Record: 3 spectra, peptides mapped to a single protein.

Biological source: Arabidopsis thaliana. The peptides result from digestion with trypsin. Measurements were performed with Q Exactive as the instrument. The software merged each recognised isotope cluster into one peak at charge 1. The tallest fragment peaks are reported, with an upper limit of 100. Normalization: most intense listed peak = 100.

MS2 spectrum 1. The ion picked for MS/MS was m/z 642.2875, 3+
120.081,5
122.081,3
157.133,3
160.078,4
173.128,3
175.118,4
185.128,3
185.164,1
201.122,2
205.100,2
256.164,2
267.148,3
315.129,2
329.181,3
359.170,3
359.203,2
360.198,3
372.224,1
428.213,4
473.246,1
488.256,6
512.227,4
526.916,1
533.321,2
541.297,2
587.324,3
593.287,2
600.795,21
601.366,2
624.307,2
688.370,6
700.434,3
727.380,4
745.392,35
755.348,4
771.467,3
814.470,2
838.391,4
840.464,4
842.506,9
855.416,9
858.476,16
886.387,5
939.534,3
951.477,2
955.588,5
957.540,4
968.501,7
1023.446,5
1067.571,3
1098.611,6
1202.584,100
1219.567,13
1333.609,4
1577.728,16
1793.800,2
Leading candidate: MTDPFNPVHMMSFSGAR (0.99)
Assigned peaks: {"y14": 1577.728, "y11": 1219.567, "y9": 1023.446, "y8": 886.387, "imm(F)": 120.081, "y1": 175.118, "y9^2": 512.227, "y12": 1333.609, "y7": 755.348, "y6": 624.307, "y16": 1793.800, "a2": 205.100}

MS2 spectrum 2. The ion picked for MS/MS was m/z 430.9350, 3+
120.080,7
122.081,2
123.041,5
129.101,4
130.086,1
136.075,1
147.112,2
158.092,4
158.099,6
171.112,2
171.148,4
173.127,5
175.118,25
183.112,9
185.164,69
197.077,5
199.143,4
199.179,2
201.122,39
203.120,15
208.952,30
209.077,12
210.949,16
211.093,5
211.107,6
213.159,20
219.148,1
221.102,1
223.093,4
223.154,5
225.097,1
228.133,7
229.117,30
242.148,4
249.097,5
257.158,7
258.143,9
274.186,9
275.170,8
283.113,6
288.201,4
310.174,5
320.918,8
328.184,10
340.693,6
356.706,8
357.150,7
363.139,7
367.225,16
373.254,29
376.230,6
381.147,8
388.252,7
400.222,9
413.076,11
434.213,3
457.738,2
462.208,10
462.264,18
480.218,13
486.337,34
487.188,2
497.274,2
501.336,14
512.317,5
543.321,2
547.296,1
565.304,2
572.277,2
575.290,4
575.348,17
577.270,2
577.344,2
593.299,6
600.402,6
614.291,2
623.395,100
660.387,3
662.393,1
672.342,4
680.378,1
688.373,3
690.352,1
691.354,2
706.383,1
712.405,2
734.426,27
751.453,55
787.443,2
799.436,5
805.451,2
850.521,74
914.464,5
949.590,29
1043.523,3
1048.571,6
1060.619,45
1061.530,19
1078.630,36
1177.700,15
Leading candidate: LVEVVQHIVVR (0.99)
Assigned peaks: {"y5": 623.395, "y7": 850.521, "a2": 185.164, "y6": 751.453, "y9-18": 1060.619, "int(VE-28)": 201.122, "y9": 1078.630, "y4": 486.337, "int(VE)": 229.117, "y3": 373.254, "y8": 949.590, "y6-17": 734.426, "y1": 175.118, "b2": 213.159, "y10": 1177.700, "int(VEV)": 328.184, "y2": 274.186, "y2-17": 257.158, "int(VQ)": 228.133, "int(VE-18)": 211.107, "y6^2": 376.230, "int(VEV-18)": 310.174, "int(VV-28)": 171.148, "int(VV)": 199.143, "y1-17": 158.092, "b7": 805.451, "b7-18": 787.443}

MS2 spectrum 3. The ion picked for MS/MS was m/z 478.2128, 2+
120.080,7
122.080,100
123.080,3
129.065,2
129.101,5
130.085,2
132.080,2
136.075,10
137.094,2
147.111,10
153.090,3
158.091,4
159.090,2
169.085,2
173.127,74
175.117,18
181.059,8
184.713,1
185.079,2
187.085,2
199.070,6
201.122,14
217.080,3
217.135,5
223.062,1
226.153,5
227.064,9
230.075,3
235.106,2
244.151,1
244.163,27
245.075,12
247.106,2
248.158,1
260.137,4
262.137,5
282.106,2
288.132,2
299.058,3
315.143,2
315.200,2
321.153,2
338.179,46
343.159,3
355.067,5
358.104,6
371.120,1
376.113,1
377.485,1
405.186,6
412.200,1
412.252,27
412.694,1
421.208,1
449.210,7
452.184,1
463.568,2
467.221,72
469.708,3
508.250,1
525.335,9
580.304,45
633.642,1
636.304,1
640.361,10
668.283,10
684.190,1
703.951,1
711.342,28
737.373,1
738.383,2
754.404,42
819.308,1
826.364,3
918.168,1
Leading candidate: EDMIEYR (0.99)
Assigned peaks: {"y3": 467.221, "y2": 338.179, "y4": 580.304, "y5": 711.342, "y1": 175.117, "b2": 245.075, "imm(Y)": 136.075, "b2-18": 227.064, "y3-18": 449.210, "b3-18": 358.104, "y1-17": 158.091, "a2": 217.080, "y6": 826.364, "y2-17": 321.153, "b3": 376.113}

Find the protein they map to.
DNA-directed RNA polymerase subunit beta'' (rpoC2, P56764).

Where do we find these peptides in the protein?
MTDPFNPVHMMSFSGAR (121-137), LVEVVQHIVVR (206-216), EDMIEYR (643-649).

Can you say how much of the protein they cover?
3%, that is 35 of 1376 residues.